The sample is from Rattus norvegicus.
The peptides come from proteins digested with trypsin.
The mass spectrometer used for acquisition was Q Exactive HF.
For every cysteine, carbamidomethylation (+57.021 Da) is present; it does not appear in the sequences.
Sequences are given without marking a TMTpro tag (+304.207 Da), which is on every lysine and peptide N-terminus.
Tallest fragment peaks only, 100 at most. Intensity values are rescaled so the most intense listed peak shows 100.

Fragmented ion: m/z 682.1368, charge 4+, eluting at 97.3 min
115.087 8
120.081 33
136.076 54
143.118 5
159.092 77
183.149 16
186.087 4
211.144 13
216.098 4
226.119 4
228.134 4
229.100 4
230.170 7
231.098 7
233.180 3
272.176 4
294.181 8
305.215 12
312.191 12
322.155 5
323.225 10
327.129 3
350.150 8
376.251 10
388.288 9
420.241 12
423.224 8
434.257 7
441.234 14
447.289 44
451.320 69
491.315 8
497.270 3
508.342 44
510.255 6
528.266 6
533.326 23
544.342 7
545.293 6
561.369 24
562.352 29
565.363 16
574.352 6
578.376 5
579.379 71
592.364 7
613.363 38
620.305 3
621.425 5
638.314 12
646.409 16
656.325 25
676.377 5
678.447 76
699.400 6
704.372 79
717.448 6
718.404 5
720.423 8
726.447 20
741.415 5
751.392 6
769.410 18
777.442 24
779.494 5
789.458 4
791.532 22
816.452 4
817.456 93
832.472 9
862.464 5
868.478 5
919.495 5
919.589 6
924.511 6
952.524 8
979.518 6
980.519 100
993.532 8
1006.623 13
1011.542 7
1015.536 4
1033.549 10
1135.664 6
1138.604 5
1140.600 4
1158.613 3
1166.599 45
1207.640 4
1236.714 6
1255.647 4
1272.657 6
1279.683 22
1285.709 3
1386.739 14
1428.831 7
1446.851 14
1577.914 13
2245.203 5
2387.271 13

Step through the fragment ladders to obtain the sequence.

The precursor at m/z 682.1368 with charge 4+ has a neutral mass of 2724.518 Da.

y series (read from the C-terminus; start 19.018, water plus a proton):
y1 451.320: +432.302 = K(+304.21)
y2 579.379: +128.059 = Q
y3 678.447: +99.068 = V
y4 791.532: +113.085 = L/I
y5 919.589: +128.057 = Q
y6 1006.623: +87.034 = S
y7 1135.664: +129.041 = E
y8 1236.714: +101.050 = T
y10 1446.851: +210.137 = a gap that fits L/I + P (order open)
Beyond the last y ion, up to the whole peptide (MH+): 1278.67 = residues not identified by this step

The b ladder begins at 1.007 (a proton) and is read from the N-terminus:
b1 376.251: +375.244 = A with the terminal +304.21
b2 447.289: +71.038 = A
b3 544.342: +97.053 = P
b4 704.372: +160.030 = C(+57.02)
b5 817.456: +113.084 = L/I
b6 980.519: +163.063 = Y
b7 1166.599: +186.080 = W
b8 1279.683: +113.084 = L/I

The steps fix AAPCLYWL{210.137}TESQLVQK, where a mass stands for residues that they leave open. I and L are not distinguished.

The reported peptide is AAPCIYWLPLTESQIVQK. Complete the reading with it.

210.137 Da is PL, whose residues add up to 210.137.
Total: 2724.517 Da calculated, 2724.518 Da from the precursor.

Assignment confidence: firm
Annotation:
immonium Y: 136.076
immonium W: 159.092
internal-LP-CO: 183.149
internal-LP: 211.144
internal-SQ: 216.098
internal-VQ: 228.134
internal-TE: 231.098
internal-PLT-H2O: 294.181
cleaved tag: 305.215
internal-PLT: 312.191
internal-YW-CO: 322.155
internal-YW: 350.150
b1: 376.251
internal-PLTE: 441.234
b2: 447.289
y1: 451.320
internal-PLTES: 528.266
b3: 544.342
y2-H2O: 561.369
y2-NH3: 562.352
y2: 579.379
internal-PLTESQ: 656.325
a4: 676.377
y3: 678.447
b4: 704.372
a5: 789.458
y4: 791.532
b5: 817.456
y5: 919.589
a6: 952.524
b6: 980.519
y6: 1006.623
y7: 1135.664
a7: 1138.604
b7: 1166.599
y8: 1236.714
b8: 1279.683
y10-H2O: 1428.831
y10: 1446.851